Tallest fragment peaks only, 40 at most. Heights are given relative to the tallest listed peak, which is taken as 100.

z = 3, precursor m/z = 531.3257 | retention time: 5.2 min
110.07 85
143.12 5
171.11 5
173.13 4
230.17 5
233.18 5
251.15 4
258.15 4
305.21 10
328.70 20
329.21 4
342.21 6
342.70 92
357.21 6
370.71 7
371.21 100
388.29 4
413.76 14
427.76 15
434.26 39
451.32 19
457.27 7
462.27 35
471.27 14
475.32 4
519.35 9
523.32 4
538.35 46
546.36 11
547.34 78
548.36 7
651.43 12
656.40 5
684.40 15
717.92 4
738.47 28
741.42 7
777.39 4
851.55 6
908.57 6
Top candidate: [TMTpro]-EIHGLSLSK[TMTpro]
Confidence in the match: 99%
Lower-ranked matches: -
Modifications: a TMTpro tag on the N-terminus and a TMTpro tag on K9
Elemental formula: C59[13C]14H124N14[15N]4O20
Monoisotopic mass: 1590.9590 Da
Precursor mass error: -2.4 ppm
Explained intensity: 85%
Order not shown by the fragments: none
Interpreted peaks:
immonium H	110.07
int. GL-CO	143.12
int. GL	171.11
int. IH	251.15
int. GLS	258.15
cleaved tag	305.21
b3++	342.70
b4++	371.21
b5++	427.76
b1+	434.26
y1+	451.32
b6-H2O++	462.27
b6++	471.27
a2+	519.35
y7++	523.32
y2+	538.35
b2+	547.34
y3+	651.43
a3+	656.40
b3+	684.40
y4+	738.47
b4+	741.42
y5+	851.55
y6+	908.57

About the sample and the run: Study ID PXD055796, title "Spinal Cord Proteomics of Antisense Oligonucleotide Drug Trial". Organism(s): Homo sapiens. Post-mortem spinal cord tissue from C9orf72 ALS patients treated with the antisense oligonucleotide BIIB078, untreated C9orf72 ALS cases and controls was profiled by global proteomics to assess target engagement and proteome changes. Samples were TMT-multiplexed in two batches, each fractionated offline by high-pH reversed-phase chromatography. Sample conditions: run type: fraction series; material: spinal cord tissue; extract: high-pH reversed-phase peptide fraction; fraction: 06. The digestion used trypsin. Instrument: Orbitrap Astral (fragmentation by HCD).